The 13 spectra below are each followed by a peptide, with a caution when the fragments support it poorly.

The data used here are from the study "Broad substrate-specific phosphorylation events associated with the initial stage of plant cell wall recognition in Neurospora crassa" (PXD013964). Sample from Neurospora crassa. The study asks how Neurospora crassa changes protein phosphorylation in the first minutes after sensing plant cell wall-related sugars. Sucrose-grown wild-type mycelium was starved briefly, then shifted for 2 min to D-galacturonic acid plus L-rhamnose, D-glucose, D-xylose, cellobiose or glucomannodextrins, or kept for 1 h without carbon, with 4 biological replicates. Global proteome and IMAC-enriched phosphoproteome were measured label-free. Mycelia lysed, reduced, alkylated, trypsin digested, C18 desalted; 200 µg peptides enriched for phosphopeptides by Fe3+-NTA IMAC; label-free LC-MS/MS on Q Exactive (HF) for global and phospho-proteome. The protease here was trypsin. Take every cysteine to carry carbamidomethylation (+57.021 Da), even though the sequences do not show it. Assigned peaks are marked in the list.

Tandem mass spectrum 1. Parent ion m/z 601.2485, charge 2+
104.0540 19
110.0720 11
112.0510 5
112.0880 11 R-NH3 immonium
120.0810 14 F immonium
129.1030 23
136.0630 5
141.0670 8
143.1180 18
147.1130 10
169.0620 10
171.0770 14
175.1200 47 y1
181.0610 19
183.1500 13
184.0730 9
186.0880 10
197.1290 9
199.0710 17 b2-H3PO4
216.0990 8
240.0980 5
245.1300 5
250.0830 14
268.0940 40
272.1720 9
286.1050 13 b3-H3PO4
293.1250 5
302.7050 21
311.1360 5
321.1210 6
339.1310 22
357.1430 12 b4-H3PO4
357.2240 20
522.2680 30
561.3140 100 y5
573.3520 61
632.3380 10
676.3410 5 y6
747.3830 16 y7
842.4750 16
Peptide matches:
* (+42.01)-S(+79.97)SSAADPFAAR, very weak
* (+42.01)-SS(+79.97)SAADPFAAR, very weak
* (+42.01)-SSS(+79.97)AADPFAAR, very weak
The doubt is over which residue is modified.
Protein's organism: Neurospora crassa

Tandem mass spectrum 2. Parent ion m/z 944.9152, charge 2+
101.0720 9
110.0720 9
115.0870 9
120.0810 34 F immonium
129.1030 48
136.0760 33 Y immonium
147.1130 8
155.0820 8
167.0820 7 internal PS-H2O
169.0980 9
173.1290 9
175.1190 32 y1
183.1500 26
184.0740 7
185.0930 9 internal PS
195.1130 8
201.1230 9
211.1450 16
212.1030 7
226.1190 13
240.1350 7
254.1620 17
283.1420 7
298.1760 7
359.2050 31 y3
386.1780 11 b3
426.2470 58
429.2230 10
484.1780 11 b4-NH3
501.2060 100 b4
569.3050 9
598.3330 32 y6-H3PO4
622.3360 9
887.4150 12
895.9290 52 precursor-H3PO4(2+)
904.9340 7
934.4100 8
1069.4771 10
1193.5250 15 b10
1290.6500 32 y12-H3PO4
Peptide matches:
* NRDDPFYIGDLGS(+79.97)PSR, strong
Protein's organism: Neurospora crassa | Residues whose order the peaks leave open: N1-D3, P5-D10, L11-S13, P14-S15

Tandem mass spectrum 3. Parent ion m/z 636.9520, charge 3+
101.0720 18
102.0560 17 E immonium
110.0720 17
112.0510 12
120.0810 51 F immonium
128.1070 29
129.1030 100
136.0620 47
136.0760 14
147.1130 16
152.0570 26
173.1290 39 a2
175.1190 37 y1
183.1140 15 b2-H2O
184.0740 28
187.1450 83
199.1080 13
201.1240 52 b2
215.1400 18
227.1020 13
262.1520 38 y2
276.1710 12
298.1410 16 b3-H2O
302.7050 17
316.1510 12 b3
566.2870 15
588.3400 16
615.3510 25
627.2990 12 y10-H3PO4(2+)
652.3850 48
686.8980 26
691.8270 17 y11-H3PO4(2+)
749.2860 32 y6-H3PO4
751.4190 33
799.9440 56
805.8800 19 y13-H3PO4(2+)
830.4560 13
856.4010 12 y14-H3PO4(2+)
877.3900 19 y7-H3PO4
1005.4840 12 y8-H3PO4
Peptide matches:
* VTDIETFKKS(+79.97)CEESR, strong
* VTDIETFKKSCEES(+79.97)R, very weak
The doubt is over which residue is modified.
Protein's organism: Neurospora crassa | Residues whose order the peaks leave open: V1-T2, I4-E13

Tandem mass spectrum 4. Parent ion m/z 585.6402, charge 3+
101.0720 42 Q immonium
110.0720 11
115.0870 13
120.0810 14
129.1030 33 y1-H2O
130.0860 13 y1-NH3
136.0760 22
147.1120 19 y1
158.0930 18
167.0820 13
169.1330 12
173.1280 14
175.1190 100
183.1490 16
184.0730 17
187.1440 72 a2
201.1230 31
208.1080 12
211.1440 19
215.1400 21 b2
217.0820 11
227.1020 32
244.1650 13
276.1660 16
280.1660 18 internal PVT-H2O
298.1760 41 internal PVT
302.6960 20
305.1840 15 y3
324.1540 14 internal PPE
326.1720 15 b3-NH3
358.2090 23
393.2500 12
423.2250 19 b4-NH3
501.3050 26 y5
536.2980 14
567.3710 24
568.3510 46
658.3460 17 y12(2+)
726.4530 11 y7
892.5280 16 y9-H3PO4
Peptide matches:
* TLQPPEVPS(+79.97)PKPVTGK, strong
Protein's organism: Neurospora crassa | Residues whose order the peaks leave open: T1-L2, Q3-P4, P5-S9, P10-K11, P12-V13, T14-G15

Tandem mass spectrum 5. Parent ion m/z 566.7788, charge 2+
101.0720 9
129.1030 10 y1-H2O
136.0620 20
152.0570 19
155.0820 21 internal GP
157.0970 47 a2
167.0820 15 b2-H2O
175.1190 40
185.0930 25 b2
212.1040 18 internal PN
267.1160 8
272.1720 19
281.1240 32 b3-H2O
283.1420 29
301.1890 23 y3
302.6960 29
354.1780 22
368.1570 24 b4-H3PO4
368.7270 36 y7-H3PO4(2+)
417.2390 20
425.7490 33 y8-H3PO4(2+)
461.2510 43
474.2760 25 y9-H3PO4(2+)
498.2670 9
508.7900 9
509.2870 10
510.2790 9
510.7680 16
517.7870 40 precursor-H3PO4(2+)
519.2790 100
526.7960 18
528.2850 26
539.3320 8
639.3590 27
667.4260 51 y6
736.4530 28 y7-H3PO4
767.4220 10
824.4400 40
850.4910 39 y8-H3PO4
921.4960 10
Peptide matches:
* SPNS(+79.97)PLRGPK, very strong
Protein's organism: Neurospora crassa | Residues whose order the peaks leave open: S1-P2, N3-S4, P5-R7, G8-K10

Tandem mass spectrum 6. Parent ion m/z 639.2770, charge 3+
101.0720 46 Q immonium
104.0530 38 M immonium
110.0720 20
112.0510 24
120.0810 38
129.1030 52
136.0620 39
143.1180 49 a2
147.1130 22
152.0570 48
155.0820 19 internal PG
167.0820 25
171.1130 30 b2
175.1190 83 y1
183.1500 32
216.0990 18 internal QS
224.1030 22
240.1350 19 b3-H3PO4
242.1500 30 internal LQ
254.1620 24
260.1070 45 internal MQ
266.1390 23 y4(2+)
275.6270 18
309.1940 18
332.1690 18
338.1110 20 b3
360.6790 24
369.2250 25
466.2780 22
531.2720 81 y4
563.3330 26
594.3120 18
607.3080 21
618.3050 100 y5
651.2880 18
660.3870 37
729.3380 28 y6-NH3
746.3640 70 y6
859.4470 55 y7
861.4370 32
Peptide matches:
* AVS(+79.97)PGMGS(+79.97)PILQSPMQR, strong
Protein's organism: Neurospora crassa | Residues whose order the peaks leave open: A1-V2, P4-I10, P14-Q16

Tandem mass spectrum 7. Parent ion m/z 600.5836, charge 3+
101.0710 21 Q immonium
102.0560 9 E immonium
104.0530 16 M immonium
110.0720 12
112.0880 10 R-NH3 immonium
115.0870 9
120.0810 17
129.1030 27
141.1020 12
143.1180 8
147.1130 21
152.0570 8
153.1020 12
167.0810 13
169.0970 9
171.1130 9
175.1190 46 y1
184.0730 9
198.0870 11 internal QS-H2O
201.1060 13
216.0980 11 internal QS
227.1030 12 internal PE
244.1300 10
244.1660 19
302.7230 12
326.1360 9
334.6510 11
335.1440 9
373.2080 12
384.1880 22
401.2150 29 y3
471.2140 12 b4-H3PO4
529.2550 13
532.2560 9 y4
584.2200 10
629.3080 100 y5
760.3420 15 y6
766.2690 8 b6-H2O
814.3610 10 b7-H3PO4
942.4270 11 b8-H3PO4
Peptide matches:
* RMNS(+79.97)QSQQMPMPER, strong
* RMNSQS(+79.97)QQMPMPER, very weak
The doubt is over which residue is modified.
Protein's organism: Neurospora crassa | Residues whose order the peaks leave open: R1-Q8, P12-E13

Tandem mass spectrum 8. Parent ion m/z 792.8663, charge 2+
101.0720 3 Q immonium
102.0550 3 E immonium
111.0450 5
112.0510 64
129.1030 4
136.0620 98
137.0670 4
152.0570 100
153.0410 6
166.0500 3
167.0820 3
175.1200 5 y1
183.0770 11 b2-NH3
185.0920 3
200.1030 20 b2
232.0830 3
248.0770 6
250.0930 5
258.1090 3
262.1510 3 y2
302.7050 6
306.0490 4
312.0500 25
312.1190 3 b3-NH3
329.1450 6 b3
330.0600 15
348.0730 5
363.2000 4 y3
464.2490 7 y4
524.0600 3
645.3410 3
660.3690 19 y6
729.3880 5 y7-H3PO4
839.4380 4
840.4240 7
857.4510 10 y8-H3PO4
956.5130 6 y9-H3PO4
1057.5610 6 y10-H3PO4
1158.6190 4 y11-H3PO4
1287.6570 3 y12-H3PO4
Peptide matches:
* AQETTVQS(+79.97)PVTTSR, very strong
Protein's organism: Neurospora crassa | Residues whose order the peaks leave open: A1-Q2, T4-S8, P9-V10

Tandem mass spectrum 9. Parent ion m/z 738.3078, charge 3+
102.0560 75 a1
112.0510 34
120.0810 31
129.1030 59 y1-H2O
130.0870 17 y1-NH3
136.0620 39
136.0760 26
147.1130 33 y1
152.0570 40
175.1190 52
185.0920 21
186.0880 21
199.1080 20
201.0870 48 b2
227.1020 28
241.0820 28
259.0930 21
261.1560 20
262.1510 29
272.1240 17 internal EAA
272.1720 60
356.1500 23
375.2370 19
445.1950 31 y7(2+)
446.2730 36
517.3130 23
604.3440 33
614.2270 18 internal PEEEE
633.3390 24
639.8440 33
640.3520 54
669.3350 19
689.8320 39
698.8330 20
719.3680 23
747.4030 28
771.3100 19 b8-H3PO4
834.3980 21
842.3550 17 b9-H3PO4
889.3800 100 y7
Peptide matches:
* EATT(+79.97)EGEAAAEAIPEEEEEK, weak
* EAT(+79.97)TEGEAAAEAIPEEEEEK, very weak
The doubt is over which residue is modified.
Protein's organism: Neurospora crassa

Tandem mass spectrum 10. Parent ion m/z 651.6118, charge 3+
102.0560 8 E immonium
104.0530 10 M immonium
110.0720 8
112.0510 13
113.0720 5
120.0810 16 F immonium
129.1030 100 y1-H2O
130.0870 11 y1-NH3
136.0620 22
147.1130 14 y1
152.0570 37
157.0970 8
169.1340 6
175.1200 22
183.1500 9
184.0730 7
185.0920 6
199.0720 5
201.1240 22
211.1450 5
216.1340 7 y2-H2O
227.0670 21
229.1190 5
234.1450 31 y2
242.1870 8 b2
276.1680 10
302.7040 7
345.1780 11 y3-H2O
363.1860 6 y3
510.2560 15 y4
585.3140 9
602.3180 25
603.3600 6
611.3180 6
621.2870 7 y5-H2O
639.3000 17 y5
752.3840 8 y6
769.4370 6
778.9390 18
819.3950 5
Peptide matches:
* LKTTMGDGDS(+79.97)DIEFESK, weak
* LKTT(+79.97)MGDGDSDIEFESK, very weak
* LKT(+79.97)TMGDGDSDIEFESK, very weak
The doubt is over which residue is modified.
Protein's organism: Neurospora crassa

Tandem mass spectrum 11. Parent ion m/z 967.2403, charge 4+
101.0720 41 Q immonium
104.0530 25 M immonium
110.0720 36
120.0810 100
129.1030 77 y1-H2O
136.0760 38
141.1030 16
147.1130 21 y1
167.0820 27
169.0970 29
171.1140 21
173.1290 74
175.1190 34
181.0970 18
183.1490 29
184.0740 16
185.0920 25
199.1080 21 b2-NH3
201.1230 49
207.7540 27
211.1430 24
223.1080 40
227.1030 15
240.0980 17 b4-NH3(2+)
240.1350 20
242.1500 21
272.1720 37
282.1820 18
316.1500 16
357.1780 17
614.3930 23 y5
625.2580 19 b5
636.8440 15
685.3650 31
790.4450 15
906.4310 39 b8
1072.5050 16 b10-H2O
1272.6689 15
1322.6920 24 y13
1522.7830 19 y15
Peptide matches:
* KSS(+79.97)LEPLAPSMVQQLQDLQGLSLSSTSSATSPLKEK, weak
* KS(+79.97)SLEPLAPSMVQQLQDLQGLSLSSTSSATSPLKEK, very weak
The doubt is over which residue is modified.

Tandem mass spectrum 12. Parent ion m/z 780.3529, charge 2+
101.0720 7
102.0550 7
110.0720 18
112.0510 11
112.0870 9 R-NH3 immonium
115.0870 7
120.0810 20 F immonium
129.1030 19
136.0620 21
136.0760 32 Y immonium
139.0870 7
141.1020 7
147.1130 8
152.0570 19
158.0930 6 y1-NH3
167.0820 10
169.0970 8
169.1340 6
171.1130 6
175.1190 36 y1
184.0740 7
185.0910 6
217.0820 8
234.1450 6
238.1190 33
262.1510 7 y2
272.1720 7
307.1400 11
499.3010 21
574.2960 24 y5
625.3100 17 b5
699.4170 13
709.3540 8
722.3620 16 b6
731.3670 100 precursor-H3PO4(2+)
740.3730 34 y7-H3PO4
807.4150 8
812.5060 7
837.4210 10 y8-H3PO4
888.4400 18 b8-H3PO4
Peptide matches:
* YTGFRPPS(+79.97)PTNSR, strong
Protein's organism: Neurospora crassa | Residues whose order the peaks leave open: Y1-R5, P7-S8, P9-N11

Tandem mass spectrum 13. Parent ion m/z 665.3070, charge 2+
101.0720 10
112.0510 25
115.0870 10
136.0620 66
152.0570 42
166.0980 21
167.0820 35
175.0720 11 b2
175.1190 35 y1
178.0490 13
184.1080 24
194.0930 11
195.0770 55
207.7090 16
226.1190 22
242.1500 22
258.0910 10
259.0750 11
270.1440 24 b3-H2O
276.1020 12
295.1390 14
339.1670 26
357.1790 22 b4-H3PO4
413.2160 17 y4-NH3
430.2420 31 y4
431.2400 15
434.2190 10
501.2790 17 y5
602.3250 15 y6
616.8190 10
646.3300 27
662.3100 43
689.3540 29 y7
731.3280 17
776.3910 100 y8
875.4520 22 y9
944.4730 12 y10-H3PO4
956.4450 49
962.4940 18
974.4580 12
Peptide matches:
* SSLS(+79.97)VSSTAPSAR, moderate
* SS(+79.97)LSVSSTAPSAR, very weak
* S(+79.97)SLSVSSTAPSAR, very weak
The doubt is over which residue is modified.
Protein's organism: Neurospora crassa